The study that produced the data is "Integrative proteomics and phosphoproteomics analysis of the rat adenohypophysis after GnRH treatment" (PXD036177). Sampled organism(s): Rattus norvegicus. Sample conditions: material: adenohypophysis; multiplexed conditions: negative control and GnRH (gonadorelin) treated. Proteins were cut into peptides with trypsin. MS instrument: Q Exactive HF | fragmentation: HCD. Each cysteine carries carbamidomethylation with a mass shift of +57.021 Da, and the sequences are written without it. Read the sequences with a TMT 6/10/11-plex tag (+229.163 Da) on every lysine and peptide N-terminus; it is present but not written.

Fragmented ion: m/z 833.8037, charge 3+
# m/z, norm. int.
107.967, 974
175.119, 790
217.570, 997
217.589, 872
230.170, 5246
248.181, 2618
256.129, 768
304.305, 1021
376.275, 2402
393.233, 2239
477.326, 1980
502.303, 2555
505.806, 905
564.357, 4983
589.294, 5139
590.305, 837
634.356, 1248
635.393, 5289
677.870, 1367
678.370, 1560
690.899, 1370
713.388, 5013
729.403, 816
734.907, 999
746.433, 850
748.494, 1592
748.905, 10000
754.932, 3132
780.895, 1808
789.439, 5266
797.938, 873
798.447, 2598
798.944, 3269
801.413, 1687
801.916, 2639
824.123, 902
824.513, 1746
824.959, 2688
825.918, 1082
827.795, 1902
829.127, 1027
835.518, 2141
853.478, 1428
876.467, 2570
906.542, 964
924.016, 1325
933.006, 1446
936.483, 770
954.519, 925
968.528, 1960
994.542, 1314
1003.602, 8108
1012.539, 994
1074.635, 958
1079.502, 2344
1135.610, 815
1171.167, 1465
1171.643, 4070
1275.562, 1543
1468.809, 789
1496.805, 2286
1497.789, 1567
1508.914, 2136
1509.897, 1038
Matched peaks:
ion	m/z
intact tag	230.17
PAS internal	256.13
y1	376.28
y2	477.33
y8++	502.30
y3	564.36
y4	635.39
b12++	677.87
b12++ 13C	678.37
b13++	713.39
b5-NH3	729.40
b5	746.43
b14++	748.91
p-H2O+++	827.80
y6	835.52
b17++	876.47
y7	906.54
b18++	933.01
b7-NH3	954.52
b19++	968.53
y8	1003.60
y9	1074.64
a14	1468.81
b14	1496.81
Putative IDs:
1. SVSSRPQPAGSAAAPASLASTK (confidence 0.99)
Molecular formula: C101[13C]8H185N29[15N]2O35
Theoretical neutral mass: 2498.3858 Da
Precursor mass error: +1.4 ppm
Bond coverage: 11 of 21
Protein match: Synergin gamma (Synrg, Q9JKC9)
Measured neutral mass: 2498.389 Da